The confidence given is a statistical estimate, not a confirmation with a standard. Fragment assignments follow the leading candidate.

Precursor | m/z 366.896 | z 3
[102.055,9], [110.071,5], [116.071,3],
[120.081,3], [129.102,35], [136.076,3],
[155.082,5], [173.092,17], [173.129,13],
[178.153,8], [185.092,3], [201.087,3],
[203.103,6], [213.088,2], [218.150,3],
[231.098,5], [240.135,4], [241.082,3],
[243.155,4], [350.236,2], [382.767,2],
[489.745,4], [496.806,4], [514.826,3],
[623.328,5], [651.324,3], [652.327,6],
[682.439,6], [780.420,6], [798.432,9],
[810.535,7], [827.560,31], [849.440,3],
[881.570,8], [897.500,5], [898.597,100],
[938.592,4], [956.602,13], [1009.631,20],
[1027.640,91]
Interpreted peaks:
350.24 y6++
827.56 y7
898.60 y8
1027.64 y9
201.09 b2
1009.63 b9
682.44 y6-NH3
810.54 y7-NH3
881.57 y8-NH3
496.81 b9-NH3++
173.09 a2
102.06 imm E
Sequence: AEAKARRILA
Confidence: high
Elemental formula: C47H87N17O13
Theoretical neutral mass: 1097.6669 Da
Explained intensity: 64%
Cleavages seen: 5 of 9
Protein match: ATP-binding cassette sub-family F member 1 (ABCF1, Q8NE71)
Residues: 427-436
Residues whose order the peaks leave open: A5-L9

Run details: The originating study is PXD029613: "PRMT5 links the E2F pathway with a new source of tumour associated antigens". Organism: Homo sapiens. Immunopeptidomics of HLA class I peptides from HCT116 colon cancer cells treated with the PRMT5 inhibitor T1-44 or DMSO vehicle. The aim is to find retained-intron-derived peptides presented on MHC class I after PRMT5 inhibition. No protease digestion was performed before the peptides were measured. Which instrument? Orbitrap Fusion Lumos.